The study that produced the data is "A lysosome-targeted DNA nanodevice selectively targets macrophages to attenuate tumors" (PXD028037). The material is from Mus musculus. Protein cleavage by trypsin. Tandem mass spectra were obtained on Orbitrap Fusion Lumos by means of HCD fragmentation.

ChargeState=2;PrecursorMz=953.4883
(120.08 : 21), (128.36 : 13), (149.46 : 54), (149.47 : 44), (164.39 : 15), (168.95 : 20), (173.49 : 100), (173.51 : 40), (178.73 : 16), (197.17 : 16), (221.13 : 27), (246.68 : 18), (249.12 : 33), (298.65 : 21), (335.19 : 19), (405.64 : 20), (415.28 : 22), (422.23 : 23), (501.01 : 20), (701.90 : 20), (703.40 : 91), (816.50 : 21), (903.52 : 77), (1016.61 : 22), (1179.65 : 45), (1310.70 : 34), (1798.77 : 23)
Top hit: TFEAFMYLSLPLASTSK
Confidence: 99%
Mods: none; Intensity explained: 45%; Backbone bonds with an ion: 8 of 16; Protein: Ubiquitin carboxyl-terminal hydrolase 8 (Usp8, Q80U87); Residues: 907-923; Species: Mus musculus; Order not fixed by the main ion series: T1-F2, E3-F5, S9-L10, P11-A13, T15-K17
Fragment matches:
(120.08 : 21) immonium F, (128.36 : 13) ?, (149.46 : 54) ?, (149.47 : 44) ?, (164.39 : 15) ?, (168.95 : 20) ?, (173.49 : 100) ?, (173.51 : 40) ?, (178.73 : 16) ?, (197.17 : 16) ?, (221.13 : 27) a2, (246.68 : 18) ?, (249.12 : 33) b2, (298.65 : 21) ?, (335.19 : 19) y3, (405.64 : 20) ?, (415.28 : 22) ?, (422.23 : 23) y4, (501.01 : 20) ?, (701.90 : 20) ?, (703.40 : 91) y7, (816.50 : 21) ?, (903.52 : 77) y9, (1016.61 : 22) y10, (1179.65 : 45) y11, (1310.70 : 34) y12, (1798.77 : 23) ?